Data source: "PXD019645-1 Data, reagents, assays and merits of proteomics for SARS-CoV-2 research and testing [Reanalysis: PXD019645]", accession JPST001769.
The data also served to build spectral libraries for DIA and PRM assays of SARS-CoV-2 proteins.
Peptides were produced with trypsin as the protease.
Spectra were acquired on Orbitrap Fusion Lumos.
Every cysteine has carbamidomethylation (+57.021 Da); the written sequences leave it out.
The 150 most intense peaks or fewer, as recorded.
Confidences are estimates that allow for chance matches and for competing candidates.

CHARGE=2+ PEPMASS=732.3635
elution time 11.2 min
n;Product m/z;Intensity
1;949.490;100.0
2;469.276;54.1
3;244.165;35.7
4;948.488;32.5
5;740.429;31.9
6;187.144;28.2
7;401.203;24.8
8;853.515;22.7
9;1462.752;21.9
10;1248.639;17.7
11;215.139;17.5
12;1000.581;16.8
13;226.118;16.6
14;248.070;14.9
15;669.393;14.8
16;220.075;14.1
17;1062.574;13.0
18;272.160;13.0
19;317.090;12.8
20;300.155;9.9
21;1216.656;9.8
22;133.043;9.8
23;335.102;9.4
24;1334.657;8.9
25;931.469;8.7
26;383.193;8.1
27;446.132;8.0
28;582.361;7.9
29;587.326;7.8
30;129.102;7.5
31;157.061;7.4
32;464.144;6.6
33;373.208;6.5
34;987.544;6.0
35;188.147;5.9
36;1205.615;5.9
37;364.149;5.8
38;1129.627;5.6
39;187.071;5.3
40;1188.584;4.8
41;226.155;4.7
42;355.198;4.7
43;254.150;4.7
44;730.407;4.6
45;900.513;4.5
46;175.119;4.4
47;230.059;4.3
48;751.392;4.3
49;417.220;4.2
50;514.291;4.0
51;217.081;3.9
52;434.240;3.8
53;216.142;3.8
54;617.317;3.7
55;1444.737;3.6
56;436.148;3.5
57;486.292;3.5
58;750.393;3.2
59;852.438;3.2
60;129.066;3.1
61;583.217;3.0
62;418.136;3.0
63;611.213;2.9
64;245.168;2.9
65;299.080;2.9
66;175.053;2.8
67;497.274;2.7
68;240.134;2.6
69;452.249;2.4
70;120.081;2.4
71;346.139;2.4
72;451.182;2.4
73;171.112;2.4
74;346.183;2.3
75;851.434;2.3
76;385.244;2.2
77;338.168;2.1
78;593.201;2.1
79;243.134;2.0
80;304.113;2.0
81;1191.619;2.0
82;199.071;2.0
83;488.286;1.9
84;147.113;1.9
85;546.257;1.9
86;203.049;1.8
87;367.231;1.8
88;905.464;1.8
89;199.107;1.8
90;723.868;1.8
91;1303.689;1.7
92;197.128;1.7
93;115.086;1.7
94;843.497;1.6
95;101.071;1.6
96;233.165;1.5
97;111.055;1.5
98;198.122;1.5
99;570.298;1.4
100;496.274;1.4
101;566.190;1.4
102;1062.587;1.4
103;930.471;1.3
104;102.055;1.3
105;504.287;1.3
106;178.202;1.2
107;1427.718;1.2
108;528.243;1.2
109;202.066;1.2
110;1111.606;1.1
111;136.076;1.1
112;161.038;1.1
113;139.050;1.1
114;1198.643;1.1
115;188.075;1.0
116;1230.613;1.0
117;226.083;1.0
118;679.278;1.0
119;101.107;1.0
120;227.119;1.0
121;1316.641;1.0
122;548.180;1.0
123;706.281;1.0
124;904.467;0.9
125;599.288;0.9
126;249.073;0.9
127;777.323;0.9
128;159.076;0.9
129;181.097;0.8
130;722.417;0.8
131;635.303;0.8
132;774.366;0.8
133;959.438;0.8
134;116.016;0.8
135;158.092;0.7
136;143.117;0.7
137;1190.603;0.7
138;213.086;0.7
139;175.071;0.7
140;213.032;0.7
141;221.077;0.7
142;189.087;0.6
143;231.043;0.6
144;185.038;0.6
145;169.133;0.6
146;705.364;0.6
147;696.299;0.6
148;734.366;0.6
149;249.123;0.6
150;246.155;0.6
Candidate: CSSEFLASLPQPK [high]
Calculated mass: 1462.7126 Da
Precursor mass error: -0.1 ppm
Matched intensity: 40%
Peak annotations:
101.071: immonium Q
101.107: immonium K
102.055: immonium E
120.081: immonium F
129.102: y1-H2O
133.043: a1
147.113: y1
220.075: a2
221.077: a2 13C
226.155: y2-H2O
230.059: b2-H2O
244.165: y2
245.168: y2 13C
248.070: b2
249.073: b2 13C
304.113: int SSE
317.090: b3-H2O
335.102: b3
346.139: int SEF-H2O
355.198: y3-NH3
364.149: int SEF
385.244: int LASL
436.148: a4
446.132: b4-H2O
451.182: int SSEF
452.249: y4-NH3
464.144: b4
469.276: y4
582.361: y5
583.217: a5
593.201: b5-H2O
611.213: b5
669.393: y6
706.281: b6-H2O
722.417: y7-H2O
740.429: y7
777.323: b7-H2O
853.515: y8
1000.581: y9
1111.606: y10-H2O
1129.627: y10
1198.643: y11-H2O
1216.656: y11
1303.689: y12
Looks chimeric with: TLGEIPTYGLAGNR/2 at m/z 731.39, with y1 175.119, b2 215.139, b3 272.160, y3 346.183, b4 401.203, y4 417.220, b5 514.291, y6 587.326, y7 750.393, y8 851.434, y9 948.488